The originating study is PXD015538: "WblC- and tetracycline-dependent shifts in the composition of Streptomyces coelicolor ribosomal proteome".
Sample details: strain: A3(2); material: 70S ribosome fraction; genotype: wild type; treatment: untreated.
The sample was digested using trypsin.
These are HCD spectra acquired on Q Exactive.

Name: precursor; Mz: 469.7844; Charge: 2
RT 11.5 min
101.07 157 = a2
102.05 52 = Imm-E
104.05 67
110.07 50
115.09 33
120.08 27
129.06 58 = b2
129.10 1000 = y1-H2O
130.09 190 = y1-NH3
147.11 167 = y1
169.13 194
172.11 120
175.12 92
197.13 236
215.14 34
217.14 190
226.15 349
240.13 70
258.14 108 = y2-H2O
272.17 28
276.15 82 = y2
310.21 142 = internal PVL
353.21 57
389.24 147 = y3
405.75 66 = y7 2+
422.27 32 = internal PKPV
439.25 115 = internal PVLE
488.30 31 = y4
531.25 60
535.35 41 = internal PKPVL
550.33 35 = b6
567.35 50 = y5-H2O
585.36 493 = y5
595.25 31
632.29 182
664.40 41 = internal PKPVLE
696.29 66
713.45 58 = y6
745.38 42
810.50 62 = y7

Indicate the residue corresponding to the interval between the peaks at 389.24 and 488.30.
The observed gap, 99.06, agrees with the residue mass of valine (V), 99.07.

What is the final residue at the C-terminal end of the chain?
Lysine, written K.

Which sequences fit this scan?
GAPKPVLEK (99%)

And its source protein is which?
Large ribosomal subunit protein bL12 (rplL, P41102), residues 96 to 104.

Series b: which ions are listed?
b2 and b6.